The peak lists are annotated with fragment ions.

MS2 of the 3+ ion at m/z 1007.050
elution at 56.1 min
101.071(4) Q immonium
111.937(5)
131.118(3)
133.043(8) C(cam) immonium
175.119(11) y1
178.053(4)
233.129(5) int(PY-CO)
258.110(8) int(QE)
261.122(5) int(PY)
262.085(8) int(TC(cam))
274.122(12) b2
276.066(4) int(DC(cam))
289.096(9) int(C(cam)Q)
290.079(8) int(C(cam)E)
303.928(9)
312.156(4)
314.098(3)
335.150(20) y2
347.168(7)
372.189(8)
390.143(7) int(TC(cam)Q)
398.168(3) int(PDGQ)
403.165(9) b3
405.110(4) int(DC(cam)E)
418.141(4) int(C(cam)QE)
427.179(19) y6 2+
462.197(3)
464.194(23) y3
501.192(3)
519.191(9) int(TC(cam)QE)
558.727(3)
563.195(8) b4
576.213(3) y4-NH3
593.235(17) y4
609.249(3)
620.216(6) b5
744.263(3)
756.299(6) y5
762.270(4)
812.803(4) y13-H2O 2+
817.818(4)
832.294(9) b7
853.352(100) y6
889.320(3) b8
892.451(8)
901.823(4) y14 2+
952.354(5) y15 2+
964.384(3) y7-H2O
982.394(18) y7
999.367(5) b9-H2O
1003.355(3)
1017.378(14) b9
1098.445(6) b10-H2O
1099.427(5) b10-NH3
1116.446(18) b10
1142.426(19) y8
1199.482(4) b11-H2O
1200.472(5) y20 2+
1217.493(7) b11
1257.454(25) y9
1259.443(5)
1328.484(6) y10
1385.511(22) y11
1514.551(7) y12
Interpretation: LC(cam)EC(cam)GPDGQVTC(cam)QEGADC(cam)EPYEEC(cam)R - 99%
Formula: C117H179N35O49S5
Explained intensity: 86%
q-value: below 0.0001
From protein: Mucin-2 (Fcgbp, E9Q9C6)
Order not shown by the fragments: L1-C2, P6-D7, C12-Q13

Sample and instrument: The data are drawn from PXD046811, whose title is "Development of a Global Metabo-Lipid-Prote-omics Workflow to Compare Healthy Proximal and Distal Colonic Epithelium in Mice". The material is from Mus musculus. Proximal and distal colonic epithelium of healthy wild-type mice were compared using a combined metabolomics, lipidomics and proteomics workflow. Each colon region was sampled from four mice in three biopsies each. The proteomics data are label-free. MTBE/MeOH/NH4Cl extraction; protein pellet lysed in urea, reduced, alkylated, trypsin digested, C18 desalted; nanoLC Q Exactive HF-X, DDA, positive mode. Sample conditions: genotype: wild type; health: healthy. The protease used was trypsin. MS/MS on Q Exactive HF-X, fragmentation by HCD.